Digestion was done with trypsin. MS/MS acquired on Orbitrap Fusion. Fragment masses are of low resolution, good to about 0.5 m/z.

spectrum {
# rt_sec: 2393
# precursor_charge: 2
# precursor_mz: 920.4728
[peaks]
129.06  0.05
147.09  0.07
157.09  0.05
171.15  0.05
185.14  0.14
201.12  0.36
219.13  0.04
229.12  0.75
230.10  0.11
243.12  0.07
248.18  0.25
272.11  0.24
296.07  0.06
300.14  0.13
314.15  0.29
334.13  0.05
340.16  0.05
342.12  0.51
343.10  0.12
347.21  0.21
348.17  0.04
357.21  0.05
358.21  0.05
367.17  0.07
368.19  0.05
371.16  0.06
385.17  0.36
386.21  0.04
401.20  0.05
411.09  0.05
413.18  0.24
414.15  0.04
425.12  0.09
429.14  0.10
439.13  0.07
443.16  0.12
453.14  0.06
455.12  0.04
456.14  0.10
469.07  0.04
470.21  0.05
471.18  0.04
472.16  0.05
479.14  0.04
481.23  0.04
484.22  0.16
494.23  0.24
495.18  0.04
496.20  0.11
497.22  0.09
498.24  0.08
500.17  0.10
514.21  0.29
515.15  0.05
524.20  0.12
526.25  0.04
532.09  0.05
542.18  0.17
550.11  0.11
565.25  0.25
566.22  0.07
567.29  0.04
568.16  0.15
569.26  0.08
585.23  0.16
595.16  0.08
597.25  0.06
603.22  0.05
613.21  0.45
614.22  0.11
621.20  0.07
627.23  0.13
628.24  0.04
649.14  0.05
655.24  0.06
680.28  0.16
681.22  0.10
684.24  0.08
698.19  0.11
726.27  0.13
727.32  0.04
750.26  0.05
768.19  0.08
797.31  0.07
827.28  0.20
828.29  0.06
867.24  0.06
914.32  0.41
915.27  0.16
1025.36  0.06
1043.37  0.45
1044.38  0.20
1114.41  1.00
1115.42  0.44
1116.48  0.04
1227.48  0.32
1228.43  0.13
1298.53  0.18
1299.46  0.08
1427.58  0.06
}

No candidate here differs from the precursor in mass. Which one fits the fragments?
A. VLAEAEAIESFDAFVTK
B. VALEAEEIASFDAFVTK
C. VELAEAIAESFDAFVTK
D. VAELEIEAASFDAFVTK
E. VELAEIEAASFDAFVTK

Answer: C (VELAEAIAESFDAFVTK).

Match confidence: very high
Ions assigned:
  147.09 y1
  248.18 y2
  347.21 y3
  494.23 y4
  565.25 y5
  680.28 y6
  827.28 y7
  914.32 y8
  1043.37 y9
  1114.41 y10
  1227.48 y11
  1298.53 y12
  1427.58 y13
  229.12 b2
  342.12 b3
  413.18 b4
  542.18 b5
  613.21 b6
  726.27 b7
  797.31 b8
  129.06 y1-H2O
  1025.36 y9-H2O
  524.20 b5-H2O
  595.16 b6-H2O
  201.12 a2
  314.15 a3
  385.17 a4
  514.21 a5
  585.23 a6
  414.15 b4 isotope
  495.18 y4 isotope
  566.22 y5 isotope
  614.22 b6 isotope
  727.32 b7 isotope
  828.29 y7 isotope
  915.27 y8 isotope
  1044.38 y9 isotope
  1115.42 y10 isotope
  1228.43 y11 isotope
  1299.46 y12 isotope